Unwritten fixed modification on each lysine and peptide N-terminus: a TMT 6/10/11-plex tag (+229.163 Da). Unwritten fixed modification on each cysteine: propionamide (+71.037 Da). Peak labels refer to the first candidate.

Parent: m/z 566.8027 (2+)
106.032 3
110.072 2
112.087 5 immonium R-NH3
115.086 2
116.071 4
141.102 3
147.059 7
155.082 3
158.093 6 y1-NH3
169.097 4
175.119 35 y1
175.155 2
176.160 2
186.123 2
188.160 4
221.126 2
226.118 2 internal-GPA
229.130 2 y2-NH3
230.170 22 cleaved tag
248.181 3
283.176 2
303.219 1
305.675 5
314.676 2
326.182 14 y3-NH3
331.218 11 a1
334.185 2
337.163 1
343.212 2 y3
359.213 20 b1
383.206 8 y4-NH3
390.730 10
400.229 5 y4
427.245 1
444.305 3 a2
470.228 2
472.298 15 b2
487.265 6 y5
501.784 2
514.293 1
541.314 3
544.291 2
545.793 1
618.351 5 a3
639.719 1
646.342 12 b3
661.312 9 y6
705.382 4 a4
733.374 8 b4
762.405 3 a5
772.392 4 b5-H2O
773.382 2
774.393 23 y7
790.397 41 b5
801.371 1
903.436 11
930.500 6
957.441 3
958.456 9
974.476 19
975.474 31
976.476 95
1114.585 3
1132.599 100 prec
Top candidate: ELCSGPAR [very high]
Mods: only the fixed ones | Elemental formula: C44[13C]4H82N13[15N]O15S | Precursor mass error: -0.1 ppm | Cleavages seen: 6 of 7 | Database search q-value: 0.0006 | Protein: Reticulon-1 (Rtn1, Q8K0T0) | Neutral mass: 1131.591 Da

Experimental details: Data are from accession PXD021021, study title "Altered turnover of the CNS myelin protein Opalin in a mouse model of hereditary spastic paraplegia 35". This one is from Mus musculus. Conditions of this sample: material: brain myelin; mixed conditions: wild type and FA2H knockout at 6, 13 and 17 months. Peptides were generated by digestion with trypsin. Instrument used: LTQ Orbitrap Velos. These are deconvoluted peaks, so an ion of higher charge, the precursor included, can appear at its 1+ m/z.